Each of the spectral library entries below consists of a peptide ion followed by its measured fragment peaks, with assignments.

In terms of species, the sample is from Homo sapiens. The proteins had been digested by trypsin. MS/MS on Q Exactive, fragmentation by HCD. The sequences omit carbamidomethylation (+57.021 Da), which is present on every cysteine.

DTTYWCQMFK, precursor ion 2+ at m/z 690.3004
<peaks>
101.072/429 imm(Q)
102.056/200
104.054/603 imm(M)
110.073/642
120.082/929 imm(F)
129.068/264
129.103/768 y_1-H2O
130.087/376 y_1-NH3
133.044/454 imm(C(cam))
136.077/999 imm(Y)
143.120/282
144.068/197
147.114/723 y_1
159.094/251 imm(W)
169.135/346
171.115/409
175.121/282
183.116/234
185.167/323
189.090/381 a_2
196.146/437
197.130/641
199.074/286 b_2-H2O
199.183/221
200.142/216
201.124/239
214.158/862
217.086/273 b_2
224.142/407
227.179/195
228.138/352
237.126/378
242.152/705
244.170/455
282.112/347
283.147/272
289.094/442
300.121/668 b_3-H2O
307.148/795
311.140/216
338.212/385
355.241/225
388.170/291
425.227/218 y_3
438.187/605
537.256/389
640.351/222
713.317/552 y_5
727.404/360
727.894/237
733.384/257
750.844/210
751.364/195
790.405/478
800.386/377
856.929/199
857.426/289
890.460/204
896.453/233
899.401/771 y_6
913.479/229
916.450/314
1014.501/370
1062.474/383 y_7
</peaks>
Estimated confidence: very strong

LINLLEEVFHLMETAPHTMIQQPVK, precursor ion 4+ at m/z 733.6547
<peaks>
203.130/999
204.130/85
205.109/340
221.141/538
223.117/276
227.178/476 b_2
228.137/483 int(IN)
235.123/144 int(PH)
243.133/121 int(LE)
259.099/79
259.159/152
261.137/91
277.172/286
279.149/158
295.178/243
341.223/624 b_3
342.221/103
343.238/260 y_3
351.206/102
369.219/102
372.183/136
441.279/86
454.299/157 b_4
580.827/103 y_10-H2O++
589.826/320 y_10++
590.341/209
746.389/118
755.385/108
783.060/124
789.065/195 y_20+++
805.920/119 y_14++
806.414/144
821.098/98 b_21+++
826.757/288 y_21+++
843.483/164 y_7
862.455/173 y_15++
864.445/133 y_22+++
864.796/94
868.463/124 b_15-H2O++
869.442/79
896.795/83
897.473/103
902.507/280
902.808/257
922.483/99 y_16-NH3++
930.989/274 y_16++
940.499/106
944.529/331 y_8
992.569/116
1004.507/311 y_17++
1005.985/83
1054.027/101 y_18++
1054.535/170 y_18++ iso1
1081.571/117 y_9
1118.561/130 y_19++
1174.066/82 y_20-H2O++
1178.655/376 y_10
1179.633/228
1183.078/222 y_20++
1183.599/168
1239.609/109 y_21++
1240.131/137
1240.653/100
1611.814/82
</peaks>
Estimated confidence: very strong